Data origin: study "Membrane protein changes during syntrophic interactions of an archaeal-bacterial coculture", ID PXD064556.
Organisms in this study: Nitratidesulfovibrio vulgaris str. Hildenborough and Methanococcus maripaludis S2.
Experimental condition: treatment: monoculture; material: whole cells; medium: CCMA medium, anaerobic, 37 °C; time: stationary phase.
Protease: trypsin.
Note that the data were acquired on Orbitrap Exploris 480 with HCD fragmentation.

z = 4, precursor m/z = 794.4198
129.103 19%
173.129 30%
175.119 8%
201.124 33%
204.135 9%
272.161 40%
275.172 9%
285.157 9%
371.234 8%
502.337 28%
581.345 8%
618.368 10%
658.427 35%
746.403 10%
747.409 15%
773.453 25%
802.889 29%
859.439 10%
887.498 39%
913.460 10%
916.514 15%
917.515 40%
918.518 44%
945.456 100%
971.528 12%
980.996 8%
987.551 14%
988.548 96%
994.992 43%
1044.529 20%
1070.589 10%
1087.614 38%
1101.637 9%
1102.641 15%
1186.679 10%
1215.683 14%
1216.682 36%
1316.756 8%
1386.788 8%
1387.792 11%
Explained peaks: [(175.119, "y(1) +R"), (502.337, "y(4) +TIL"), (658.427, "y(6) +GV"), (773.453, "y(7) +D"), (887.498, "y(8) +N"), (988.548, "y(9) +T"), (1087.614, "y(10) +V"), (1186.679, "y(11) +V"), (802.889, "b(15)++"), (859.439, "b(16)++ +L"), (945.456, "b(18)++ +GD"), (994.992, "b(19)++ +V"), (1044.529, "b(20)++ +V"), (971.528, "y(9)-NH3"), (1070.589, "y(10)-NH3")]
Peptide: STLGPKGMDKM[Oxidation]LVDDLGDVVVTNDGVTILR
Probability correct: 0.50
Lower-ranked matches: STLGPKGM[Oxidation]DKMLVDDLGDVVVTNDGVTILR (prob. 0.40)
Measured neutral mass: 3173.650 Da
Looks chimeric with: TVAVNLAGIEGTLAAGK (2+), giving b(2) 201.124, y(2) 204.135, b(3) 272.161, y(3) 275.172, y(8) 746.403, y(10) 916.514, y(11) 987.551